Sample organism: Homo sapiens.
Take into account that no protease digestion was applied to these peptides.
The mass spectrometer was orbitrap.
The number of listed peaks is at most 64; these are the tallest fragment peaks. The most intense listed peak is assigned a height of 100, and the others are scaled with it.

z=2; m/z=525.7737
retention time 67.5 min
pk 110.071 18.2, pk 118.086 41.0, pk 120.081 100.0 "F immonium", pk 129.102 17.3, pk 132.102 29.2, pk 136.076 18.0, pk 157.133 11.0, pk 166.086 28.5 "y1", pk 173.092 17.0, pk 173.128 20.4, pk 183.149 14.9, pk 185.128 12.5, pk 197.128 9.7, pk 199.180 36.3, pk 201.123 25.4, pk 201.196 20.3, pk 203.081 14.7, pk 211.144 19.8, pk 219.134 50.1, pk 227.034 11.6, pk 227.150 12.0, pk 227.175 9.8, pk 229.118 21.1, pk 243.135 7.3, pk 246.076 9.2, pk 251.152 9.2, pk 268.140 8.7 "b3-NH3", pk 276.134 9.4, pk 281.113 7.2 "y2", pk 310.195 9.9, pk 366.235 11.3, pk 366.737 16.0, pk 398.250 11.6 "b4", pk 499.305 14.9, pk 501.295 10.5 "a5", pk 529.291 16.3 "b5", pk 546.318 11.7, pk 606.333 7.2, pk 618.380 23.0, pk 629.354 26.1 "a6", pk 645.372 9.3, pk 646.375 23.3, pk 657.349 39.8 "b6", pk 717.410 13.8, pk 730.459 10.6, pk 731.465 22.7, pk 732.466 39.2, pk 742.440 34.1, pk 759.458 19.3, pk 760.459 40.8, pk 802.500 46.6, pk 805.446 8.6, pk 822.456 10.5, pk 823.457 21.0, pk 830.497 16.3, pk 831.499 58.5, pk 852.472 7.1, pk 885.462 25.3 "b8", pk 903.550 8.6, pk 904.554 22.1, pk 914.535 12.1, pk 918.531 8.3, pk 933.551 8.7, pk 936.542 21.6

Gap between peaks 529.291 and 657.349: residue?
The two peaks differ by 128.058; this matches glutamine (Q), residue mass 128.059.

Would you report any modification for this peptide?
No, none.

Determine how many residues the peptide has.
Length: 9 residues.

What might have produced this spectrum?
GRALMQLDF [0.99]

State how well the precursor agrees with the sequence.
The theoretical value, m/z 525.7737, yields a relative error of 0.0 ppm.

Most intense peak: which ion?
m/z 120.081, ion F immonium, the immonium ion of phenylalanine.